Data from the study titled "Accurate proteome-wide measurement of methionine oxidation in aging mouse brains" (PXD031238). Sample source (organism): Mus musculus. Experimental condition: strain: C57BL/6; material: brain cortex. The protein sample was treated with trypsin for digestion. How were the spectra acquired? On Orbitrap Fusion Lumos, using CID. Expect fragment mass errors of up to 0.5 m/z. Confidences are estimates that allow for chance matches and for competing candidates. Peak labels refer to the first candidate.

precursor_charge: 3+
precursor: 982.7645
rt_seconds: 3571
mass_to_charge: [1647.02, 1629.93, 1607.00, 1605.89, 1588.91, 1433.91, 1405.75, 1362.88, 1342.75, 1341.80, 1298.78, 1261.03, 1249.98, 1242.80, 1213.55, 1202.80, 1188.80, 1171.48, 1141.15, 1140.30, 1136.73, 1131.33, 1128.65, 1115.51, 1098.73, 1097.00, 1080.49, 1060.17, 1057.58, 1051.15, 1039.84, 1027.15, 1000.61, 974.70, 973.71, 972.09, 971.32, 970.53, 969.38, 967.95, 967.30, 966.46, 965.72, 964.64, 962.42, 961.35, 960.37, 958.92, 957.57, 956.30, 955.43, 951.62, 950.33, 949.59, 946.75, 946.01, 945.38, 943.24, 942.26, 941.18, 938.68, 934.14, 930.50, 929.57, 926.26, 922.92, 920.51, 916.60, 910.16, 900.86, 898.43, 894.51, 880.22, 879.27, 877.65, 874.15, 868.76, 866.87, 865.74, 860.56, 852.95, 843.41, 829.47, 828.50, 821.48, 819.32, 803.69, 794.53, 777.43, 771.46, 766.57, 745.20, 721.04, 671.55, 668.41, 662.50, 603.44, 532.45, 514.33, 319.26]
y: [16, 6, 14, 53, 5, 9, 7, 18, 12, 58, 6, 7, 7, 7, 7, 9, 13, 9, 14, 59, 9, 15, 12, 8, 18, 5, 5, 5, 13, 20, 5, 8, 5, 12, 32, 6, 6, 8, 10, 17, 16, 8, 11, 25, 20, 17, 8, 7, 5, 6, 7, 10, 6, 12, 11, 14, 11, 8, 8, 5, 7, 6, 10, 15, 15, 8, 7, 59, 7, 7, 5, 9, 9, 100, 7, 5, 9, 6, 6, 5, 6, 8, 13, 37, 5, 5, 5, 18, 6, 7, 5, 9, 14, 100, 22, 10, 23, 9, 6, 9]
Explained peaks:
* 671.55 = y13(2+)
* 1140.30 = y21(2+)
* 916.60 = b15(2+)
* 1341.80 = y13
* 1605.89 = b13
* 828.50 = y8
* 973.71 = b16(2+)
* 668.41 = b5
* 1051.15 = b18-18(2+)
* 794.53 = b13-18(2+)
* 929.57 = y9
* 721.04 = y14(2+)
* 1607.00 = b13 iso1
* 1057.58 = b8
* 829.47 = y8 iso1
* 1128.65 = b9
* 1342.75 = y13 iso1
* 662.50 = y13-18(2+)
* 930.50 = y9 iso1
* 894.51 = b7
* 1115.51 = y11
* 1027.15 = y19(2+)
* 910.16 = y17(2+)
* 1405.75 = b11
* 1242.80 = b10
* 771.46 = y15(2+)
* 852.95 = y16(2+)
* 1000.61 = y10
* 1060.17 = b18(2+)
* 803.69 = b13(2+)
Best candidate: IEDYFPEYANYTVPEDATPDAGEDPK
Confidence: near certain
Other candidates: none
Elemental formula: C132H184N28O49; Share of listed intensity explained: 46%; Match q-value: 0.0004; Taxon: Mus musculus; Order not shown by the fragments: I1-F5, P6-E7, P14-E15, P19-K26